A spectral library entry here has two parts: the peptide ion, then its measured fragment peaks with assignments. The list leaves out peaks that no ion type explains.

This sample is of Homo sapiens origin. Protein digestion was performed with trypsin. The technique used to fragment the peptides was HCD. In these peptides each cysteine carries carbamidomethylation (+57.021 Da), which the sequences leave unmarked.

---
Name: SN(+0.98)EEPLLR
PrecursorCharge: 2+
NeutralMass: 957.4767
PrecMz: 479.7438
ms2:
  - {mz: 158.092, intensity: 2, ann: "y1-NH3"}
  - {mz: 175.071, intensity: 10, ann: "a2"}
  - {mz: 175.119, intensity: 15, ann: "y1"}
  - {mz: 183.149, intensity: 2, ann: "internal PL-CO"}
  - {mz: 185.056, intensity: 7, ann: "b2-H2O"}
  - {mz: 203.066, intensity: 24, ann: "b2"}
  - {mz: 211.143, intensity: 4, ann: "internal PL"}
  - {mz: 217.082, intensity: 3, ann: "internal N(+0.98)E-CO"}
  - {mz: 231.096, intensity: 1, ann: "internal EE-CO"}
  - {mz: 241.081, intensity: 6, ann: "internal EE-H2O"}
  - {mz: 245.076, intensity: 6, ann: "internal N(+0.98)E"}
  - {mz: 249.673, intensity: 8, ann: "y4++"}
  - {mz: 259.092, intensity: 6, ann: "internal EE"}
  - {mz: 271.176, intensity: 2, ann: "y2-NH3"}
  - {mz: 288.202, intensity: 5, ann: "y2"}
  - {mz: 314.097, intensity: 8, ann: "b3-H2O"}
  - {mz: 324.227, intensity: 1, ann: "internal PLL"}
  - {mz: 332.108, intensity: 10, ann: "b3"}
  - {mz: 401.287, intensity: 6, ann: "y3"}
  - {mz: 443.143, intensity: 1, ann: "b4-H2O"}
  - {mz: 461.153, intensity: 1, ann: "b4"}
  - {mz: 498.339, intensity: 100, ann: "y4"}
  - {mz: 609.372, intensity: 5, ann: "y5-H2O"}
  - {mz: 627.381, intensity: 27, ann: "y5"}
  - {mz: 738.416, intensity: 7, ann: "y6-H2O"}
  - {mz: 756.424, intensity: 32, ann: "y6"}
  - {mz: 871.451, intensity: 3, ann: "y7"}
Reliability: 99%

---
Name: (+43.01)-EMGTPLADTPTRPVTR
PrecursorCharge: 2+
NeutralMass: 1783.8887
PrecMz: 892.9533
ms2:
  - {mz: 145.061, intensity: 3, ann: "a1"}
  - {mz: 159.077, intensity: 3, ann: "internal GT"}
  - {mz: 173.056, intensity: 12, ann: "b1"}
  - {mz: 175.119, intensity: 38, ann: "y1"}
  - {mz: 183.149, intensity: 10, ann: "internal PL-CO"}
  - {mz: 211.144, intensity: 6, ann: "internal PL"}
  - {mz: 259.140, intensity: 4, ann: "y2-NH3"}
  - {mz: 272.107, intensity: 3, ann: "internal MGT-H2O"}
  - {mz: 276.166, intensity: 4, ann: "y2"}
  - {mz: 282.181, intensity: 6, ann: "internal PLA"}
  - {mz: 290.117, intensity: 4, ann: "internal MGT"}
  - {mz: 304.096, intensity: 11, ann: "b2"}
  - {mz: 361.117, intensity: 22, ann: "b3"}
  - {mz: 397.208, intensity: 11, ann: "internal PLAD"}
  - {mz: 444.154, intensity: 4, ann: "b4-H2O"}
  - {mz: 455.265, intensity: 6, ann: "y4-NH3"}
  - {mz: 455.757, intensity: 4, ann: "y8-NH3++"}
  - {mz: 462.165, intensity: 7, ann: "b4"}
  - {mz: 464.272, intensity: 100, ann: "y8++"}
  - {mz: 472.287, intensity: 23, ann: "y4"}
  - {mz: 498.257, intensity: 4, ann: "internal PLADT"}
  - {mz: 521.783, intensity: 4, ann: "y9++"}
  - {mz: 653.861, intensity: 8, ann: "y12-NH3++"}
  - {mz: 662.372, intensity: 19, ann: "y12++"}
  - {mz: 741.405, intensity: 4, ann: "y14++"}
  - {mz: 806.927, intensity: 16, ann: "y15++"}
  - {mz: 809.462, intensity: 16, ann: "y7-NH3"}
  - {mz: 826.488, intensity: 5, ann: "y7"}
  - {mz: 827.495, intensity: 5, ann: "y7 isotope"}
  - {mz: 883.946, intensity: 6, ann: "p-H2O++"}
  - {mz: 884.439, intensity: 54, ann: "p-NH3++"}
  - {mz: 910.510, intensity: 13, ann: "y8-NH3"}
  - {mz: 927.537, intensity: 11, ann: "y8"}
  - {mz: 1025.536, intensity: 9, ann: "y9-NH3"}
  - {mz: 1042.563, intensity: 3, ann: "y9"}
  - {mz: 1096.575, intensity: 10, ann: "y10-NH3"}
  - {mz: 1306.711, intensity: 19, ann: "y12-NH3"}
  - {mz: 1313.616, intensity: 4, ann: "b12"}
  - {mz: 1323.742, intensity: 7, ann: "y12"}
  - {mz: 1610.787, intensity: 3, ann: "b15"}
Reliability: 99%

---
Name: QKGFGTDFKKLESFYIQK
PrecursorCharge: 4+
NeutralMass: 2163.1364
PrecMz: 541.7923
ms2:
  - {mz: 101.071, intensity: 12, ann: "a1"}
  - {mz: 102.055, intensity: 5, ann: "immonium E"}
  - {mz: 120.081, intensity: 72, ann: "b2-H2O++"}
  - {mz: 129.102, intensity: 100, ann: "y1-H2O"}
  - {mz: 130.086, intensity: 23, ann: "y1-NH3"}
  - {mz: 136.075, intensity: 42, ann: "immonium Y"}
  - {mz: 147.113, intensity: 33, ann: "y1"}
  - {mz: 222.123, intensity: 5, ann: "b4-H2O++"}
  - {mz: 239.149, intensity: 18, ann: "b2-H2O"}
  - {mz: 240.133, intensity: 27, ann: "b2-NH3"}
  - {mz: 242.150, intensity: 4, ann: "internal IQ"}
  - {mz: 257.160, intensity: 16, ann: "b2"}
  - {mz: 258.144, intensity: 19, ann: "y2-NH3"}
  - {mz: 275.170, intensity: 14, ann: "y2"}
  - {mz: 276.165, intensity: 6, ann: "y4++"}
  - {mz: 388.254, intensity: 13, ann: "y3"}
  - {mz: 477.604, intensity: 31, ann: "y11+++"}
  - {mz: 501.242, intensity: 4, ann: "b5-NH3"}
  - {mz: 537.286, intensity: 28, ann: "p-H2O++++"}
  - {mz: 537.535, intensity: 76, ann: "p-NH3++++"}
  - {mz: 537.784, intensity: 69, ann: "p-NH3++++ isotope"}
  - {mz: 551.318, intensity: 28, ann: "y4"}
  - {mz: 636.661, intensity: 14, ann: "y16+++"}
  - {mz: 642.373, intensity: 6, ann: "y10++"}
  - {mz: 679.366, intensity: 6, ann: "y17+++"}
  - {mz: 698.378, intensity: 5, ann: "y5"}
  - {mz: 715.898, intensity: 5, ann: "y11++"}
  - {mz: 717.317, intensity: 12, ann: "b7-NH3"}
  - {mz: 773.418, intensity: 7, ann: "y12++"}
  - {mz: 785.415, intensity: 6, ann: "y6"}
  - {mz: 798.899, intensity: 5, ann: "b14-NH3++"}
  - {mz: 799.406, intensity: 6, ann: "b14-NH3++ isotope"}
  - {mz: 880.438, intensity: 16, ann: "b15-NH3++"}
  - {mz: 880.940, intensity: 23, ann: "b15-NH3++ isotope"}
  - {mz: 936.983, intensity: 4, ann: "b16-NH3++"}
Reliability: 99%

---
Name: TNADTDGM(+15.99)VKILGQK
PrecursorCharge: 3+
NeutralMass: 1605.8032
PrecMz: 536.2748
ms2:
  - {mz: 129.102, intensity: 68, ann: "y1-H2O"}
  - {mz: 130.086, intensity: 20, ann: "y1-NH3"}
  - {mz: 147.112, intensity: 37, ann: "y1"}
  - {mz: 188.102, intensity: 9, ann: "a2"}
  - {mz: 198.087, intensity: 8, ann: "b2-H2O"}
  - {mz: 199.071, intensity: 17, ann: "b2-NH3"}
  - {mz: 216.098, intensity: 90, ann: "b2"}
  - {mz: 270.107, intensity: 15, ann: "b3-NH3"}
  - {mz: 287.135, intensity: 7, ann: "b3"}
  - {mz: 332.192, intensity: 26, ann: "y3"}
  - {mz: 385.135, intensity: 18, ann: "b4-NH3"}
  - {mz: 445.276, intensity: 17, ann: "y4"}
  - {mz: 495.293, intensity: 29, ann: "y9++"}
  - {mz: 520.809, intensity: 8, ann: "y10-CH4SO++"}
  - {mz: 552.809, intensity: 30, ann: "y10++"}
  - {mz: 558.363, intensity: 9, ann: "y5"}
  - {mz: 571.328, intensity: 26, ann: "y11-CH4SO++"}
  - {mz: 603.331, intensity: 100, ann: "y11++"}
  - {mz: 628.843, intensity: 20, ann: "y12-CH4SO++"}
  - {mz: 660.845, intensity: 59, ann: "y12++"}
  - {mz: 664.367, intensity: 29, ann: "y13-CH4SO++"}
  - {mz: 686.451, intensity: 8, ann: "y6"}
  - {mz: 687.353, intensity: 19, ann: "y13-H2O++"}
  - {mz: 696.362, intensity: 91, ann: "y13++"}
  - {mz: 744.867, intensity: 18, ann: "y14-NH3++"}
  - {mz: 753.379, intensity: 7, ann: "y14++"}
  - {mz: 785.517, intensity: 7, ann: "y7"}
Reliability: 99%